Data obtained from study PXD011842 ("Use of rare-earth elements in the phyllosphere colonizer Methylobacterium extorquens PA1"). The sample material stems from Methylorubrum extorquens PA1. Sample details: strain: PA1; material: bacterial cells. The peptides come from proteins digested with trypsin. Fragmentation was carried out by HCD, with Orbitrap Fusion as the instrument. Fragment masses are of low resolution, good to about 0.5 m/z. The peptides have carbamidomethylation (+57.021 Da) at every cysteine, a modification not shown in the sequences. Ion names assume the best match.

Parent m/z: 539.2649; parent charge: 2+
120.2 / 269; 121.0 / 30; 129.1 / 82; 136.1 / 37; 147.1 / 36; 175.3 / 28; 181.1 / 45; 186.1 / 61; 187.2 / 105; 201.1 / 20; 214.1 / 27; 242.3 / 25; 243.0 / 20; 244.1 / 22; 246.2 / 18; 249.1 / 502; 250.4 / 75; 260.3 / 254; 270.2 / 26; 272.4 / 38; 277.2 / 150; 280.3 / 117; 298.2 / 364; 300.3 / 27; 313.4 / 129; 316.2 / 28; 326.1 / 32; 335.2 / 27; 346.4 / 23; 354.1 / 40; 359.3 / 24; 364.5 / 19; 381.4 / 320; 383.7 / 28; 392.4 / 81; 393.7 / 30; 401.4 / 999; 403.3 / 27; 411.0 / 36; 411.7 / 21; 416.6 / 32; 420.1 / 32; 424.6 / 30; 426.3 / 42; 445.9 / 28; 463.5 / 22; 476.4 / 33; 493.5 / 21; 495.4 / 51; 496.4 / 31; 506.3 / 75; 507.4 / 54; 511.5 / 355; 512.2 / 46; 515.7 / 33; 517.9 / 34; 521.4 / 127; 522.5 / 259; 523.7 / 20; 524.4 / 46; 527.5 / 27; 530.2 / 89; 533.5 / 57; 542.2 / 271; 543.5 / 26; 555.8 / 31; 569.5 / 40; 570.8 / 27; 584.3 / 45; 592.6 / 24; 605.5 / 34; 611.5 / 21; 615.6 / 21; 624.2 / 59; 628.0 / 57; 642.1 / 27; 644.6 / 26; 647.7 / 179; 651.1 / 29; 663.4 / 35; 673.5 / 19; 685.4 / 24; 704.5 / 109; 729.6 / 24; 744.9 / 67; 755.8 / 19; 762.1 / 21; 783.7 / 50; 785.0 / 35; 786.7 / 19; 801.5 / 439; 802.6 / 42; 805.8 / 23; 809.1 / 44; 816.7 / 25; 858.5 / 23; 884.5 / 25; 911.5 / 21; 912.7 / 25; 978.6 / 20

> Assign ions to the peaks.
147.1: y1, 260.3: y2, 476.4: y4, 704.5: y7, 801.5: y8, 401.4: y8++, 277.2: b2, 129.1: y1-H2O, 392.4: y8-H2O++, 584.3: b6-H2O, 685.4: b7-H2O, 249.1: a2, 403.3: a4, 530.2: precursor-H2O++, 802.6: y8 isotope

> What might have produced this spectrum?
FEPGNGTDLK (prob. 99%)

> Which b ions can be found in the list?
b2.

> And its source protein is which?
5'-nucleotidase SurE (surE, A9VY48), residues 214 to 223.

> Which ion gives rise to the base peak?
Peak at m/z 401.4, assigned y8++: the last 8 residues (PGNGTDLK), charge 2+.

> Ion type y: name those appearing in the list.
y1, y2, y4, y7 and y8.